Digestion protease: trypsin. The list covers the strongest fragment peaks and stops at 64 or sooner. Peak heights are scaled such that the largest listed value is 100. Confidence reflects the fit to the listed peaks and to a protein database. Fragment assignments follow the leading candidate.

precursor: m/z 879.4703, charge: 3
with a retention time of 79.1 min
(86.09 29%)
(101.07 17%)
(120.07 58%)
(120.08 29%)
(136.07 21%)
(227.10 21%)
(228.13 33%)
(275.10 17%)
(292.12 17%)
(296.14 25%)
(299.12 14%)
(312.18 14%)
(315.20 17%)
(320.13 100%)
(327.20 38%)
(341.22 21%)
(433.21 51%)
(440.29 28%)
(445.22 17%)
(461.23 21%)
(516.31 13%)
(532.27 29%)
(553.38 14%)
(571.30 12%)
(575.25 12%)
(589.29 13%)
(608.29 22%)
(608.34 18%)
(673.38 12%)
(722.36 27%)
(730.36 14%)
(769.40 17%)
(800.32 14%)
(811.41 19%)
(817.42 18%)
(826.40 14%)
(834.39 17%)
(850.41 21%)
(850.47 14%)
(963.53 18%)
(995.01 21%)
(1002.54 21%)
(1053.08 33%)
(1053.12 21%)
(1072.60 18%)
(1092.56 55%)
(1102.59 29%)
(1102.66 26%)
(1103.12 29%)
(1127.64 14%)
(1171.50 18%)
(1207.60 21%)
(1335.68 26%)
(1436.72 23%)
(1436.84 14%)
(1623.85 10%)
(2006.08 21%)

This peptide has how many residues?
23 amino acid residues.

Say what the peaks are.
[(101.07, "y2-NH3++"), (120.08, "F immonium"), (292.12, "a3"), (296.14, "y5-NH3++"), (320.13, "b3"), (327.20, "VVQ internal"), (341.22, "VQL internal"), (433.21, "b4"), (440.29, "IVVQ internal"), (461.23, "y4"), (532.27, "b5"), (608.29, "y5"), (722.36, "y6"), (817.42, "y14-H2O++"), (826.40, "y14++"), (850.41, "y7"), (963.53, "y8"), (995.01, "y17-NH3++"), (1053.08, "y18++"), (1072.60, "b10"), (1092.56, "y9"), (1102.59, "y19++"), (1207.60, "y10"), (1335.68, "y11"), (1436.72, "y12"), (2006.08, "y17")]

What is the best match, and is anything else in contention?
DGFIVVQLISQTKDELQNFNEAK
Estimated confidence: 0.99

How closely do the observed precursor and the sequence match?
Computed m/z 879.4571, giving +15.1 ppm error.